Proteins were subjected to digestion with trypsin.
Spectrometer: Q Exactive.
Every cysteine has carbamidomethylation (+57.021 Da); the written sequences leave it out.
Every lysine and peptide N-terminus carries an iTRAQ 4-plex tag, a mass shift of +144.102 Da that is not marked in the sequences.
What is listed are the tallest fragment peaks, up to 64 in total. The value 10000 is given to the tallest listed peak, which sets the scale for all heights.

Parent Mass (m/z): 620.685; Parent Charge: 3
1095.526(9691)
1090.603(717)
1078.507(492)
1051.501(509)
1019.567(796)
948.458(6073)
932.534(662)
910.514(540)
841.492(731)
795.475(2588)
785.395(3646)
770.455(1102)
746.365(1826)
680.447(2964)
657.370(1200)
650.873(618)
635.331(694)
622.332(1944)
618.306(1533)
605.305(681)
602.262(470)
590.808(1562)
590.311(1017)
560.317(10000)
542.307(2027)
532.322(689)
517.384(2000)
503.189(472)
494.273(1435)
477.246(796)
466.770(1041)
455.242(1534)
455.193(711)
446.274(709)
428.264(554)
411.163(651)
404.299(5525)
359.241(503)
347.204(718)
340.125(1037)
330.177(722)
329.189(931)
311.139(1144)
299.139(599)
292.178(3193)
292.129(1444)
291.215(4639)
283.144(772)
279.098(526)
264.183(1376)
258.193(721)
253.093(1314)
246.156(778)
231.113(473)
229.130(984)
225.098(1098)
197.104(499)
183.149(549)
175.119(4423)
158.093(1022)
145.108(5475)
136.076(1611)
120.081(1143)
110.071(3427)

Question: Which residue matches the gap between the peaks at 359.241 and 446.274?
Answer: The peaks are 87.033 apart, matching serine (S) with residue mass 87.032.

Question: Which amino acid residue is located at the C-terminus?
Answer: Lysine, written K.

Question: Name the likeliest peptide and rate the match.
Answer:
  LTSNPLASHDYILK	0.99

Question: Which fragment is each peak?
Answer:
immonium H: 110.071
immonium Y: 136.076
cleaved tag: 145.108
SH-CO internal: 197.104
SH internal: 225.098
HD internal: 253.093
b1: 258.193
DY internal: 279.098
y1: 291.215
SHD internal: 340.125
b2: 359.241
y2: 404.299
ASHD internal: 411.163
b3-H2O: 428.264
b3: 446.274
y6(2+): 466.770
SHDY internal: 503.189
y3: 517.384
a4: 532.322
b4-H2O: 542.307
b4: 560.317
b10(2+): 590.808
y10(2+): 650.873
b5: 657.370
y4: 680.447
b6: 770.455
y5: 795.475
b7: 841.492
b8-H2O: 910.514
y6: 932.534
y7: 1019.567
y8: 1090.603